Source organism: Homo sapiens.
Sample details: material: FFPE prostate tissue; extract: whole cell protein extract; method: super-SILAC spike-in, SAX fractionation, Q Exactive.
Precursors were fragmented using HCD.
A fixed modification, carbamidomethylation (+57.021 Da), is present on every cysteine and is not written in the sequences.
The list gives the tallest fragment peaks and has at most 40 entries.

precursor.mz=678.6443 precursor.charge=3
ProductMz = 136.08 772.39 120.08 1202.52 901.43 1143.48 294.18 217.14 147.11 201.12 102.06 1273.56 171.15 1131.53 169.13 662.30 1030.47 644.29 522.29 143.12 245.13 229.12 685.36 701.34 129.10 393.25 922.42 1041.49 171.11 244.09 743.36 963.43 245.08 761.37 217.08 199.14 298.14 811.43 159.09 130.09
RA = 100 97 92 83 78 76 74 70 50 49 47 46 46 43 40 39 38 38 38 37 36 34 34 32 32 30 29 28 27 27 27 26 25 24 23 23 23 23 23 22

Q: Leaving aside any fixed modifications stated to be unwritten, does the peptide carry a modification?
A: No, there is none to report.

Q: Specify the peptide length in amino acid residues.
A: 18 residues.

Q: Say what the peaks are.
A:
y1 +K	147.11
y2 +F	294.18
y3 +V	393.25
y4 +E	522.29
y5 +Y	685.36
y6 +S	772.39
y7 +E	901.43
y8 +E	1030.47
y10 +GD	1202.52
y11 +A	1273.56
b2 +IM	245.13
b6	662.30
b7 +V	761.37
y1-H2O	129.10
y1-NH3	130.09
b6-H2O	644.29
b7-H2O	743.36
a2	217.14
int. VA-CO	143.12
int. VA	171.11
int. TV	201.12
int. ES	217.08
int. EV	229.12
int. AGD	244.09
int. DE	245.08
imm(E)	102.06
imm(F)	120.08
imm(Y)	136.08

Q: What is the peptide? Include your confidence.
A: IMTVGCVAGDEESYEVFK - secure

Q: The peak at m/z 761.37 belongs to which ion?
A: At m/z 761.37 the ion is b7, which denotes the first 7 residues (IMTVGCV), charge 1+.

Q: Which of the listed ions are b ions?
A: b2, b6 and b7.

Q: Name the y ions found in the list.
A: y1, y2, y3, y4, y5, y6, y7, y8, y10 and y11.